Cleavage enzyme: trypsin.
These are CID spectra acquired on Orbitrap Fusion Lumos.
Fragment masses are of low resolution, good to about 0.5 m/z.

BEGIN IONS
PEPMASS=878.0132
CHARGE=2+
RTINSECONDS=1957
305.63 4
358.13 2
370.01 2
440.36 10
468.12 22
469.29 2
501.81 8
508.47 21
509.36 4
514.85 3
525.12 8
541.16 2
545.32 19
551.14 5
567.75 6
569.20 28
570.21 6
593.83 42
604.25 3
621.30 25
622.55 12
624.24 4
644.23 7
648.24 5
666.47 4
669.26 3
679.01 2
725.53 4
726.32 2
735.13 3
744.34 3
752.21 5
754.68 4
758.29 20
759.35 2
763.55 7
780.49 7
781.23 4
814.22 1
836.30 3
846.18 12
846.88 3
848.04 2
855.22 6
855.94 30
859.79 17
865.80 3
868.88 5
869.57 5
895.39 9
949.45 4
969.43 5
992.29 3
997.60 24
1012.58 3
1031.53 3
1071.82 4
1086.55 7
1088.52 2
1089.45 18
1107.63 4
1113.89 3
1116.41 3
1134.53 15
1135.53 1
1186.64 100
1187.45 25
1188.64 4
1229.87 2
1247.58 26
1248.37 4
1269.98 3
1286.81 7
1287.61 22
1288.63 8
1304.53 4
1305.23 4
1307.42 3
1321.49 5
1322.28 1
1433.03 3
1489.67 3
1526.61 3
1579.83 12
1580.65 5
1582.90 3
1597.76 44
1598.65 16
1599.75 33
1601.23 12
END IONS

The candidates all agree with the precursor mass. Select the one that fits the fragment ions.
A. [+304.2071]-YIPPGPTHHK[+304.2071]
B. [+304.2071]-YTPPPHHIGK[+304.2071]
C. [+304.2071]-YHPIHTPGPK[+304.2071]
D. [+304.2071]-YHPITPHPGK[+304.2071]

Option B: [+304.2071]-YTPPPHHIGK[+304.2071]. b and y ions matched: 5 for A, 21 for B, 5 for C and 7 for D.

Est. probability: 0.99
Ion assignments: 468.12 b1; 469.29 b1 13C; 541.16 a2; 545.32 y7++; 551.14 b2-H2O; 569.20 b2; 570.21 b2 13C; 593.83 y8++; 604.25 y3-NH3; 621.30 y3; 648.24 b3-H2O; 758.29 y4; 759.35 y4 13C; 868.88 p-H2O++; 895.39 y5; 969.43 a6; 997.60 b6; 1089.45 y7; 1116.41 b7-H2O; 1134.53 b7; 1135.53 b7 13C; 1186.64 y8; 1187.45 y8 13C; 1247.58 b8; 1287.61 y9; 1288.63 y9 13C; 1304.53 b9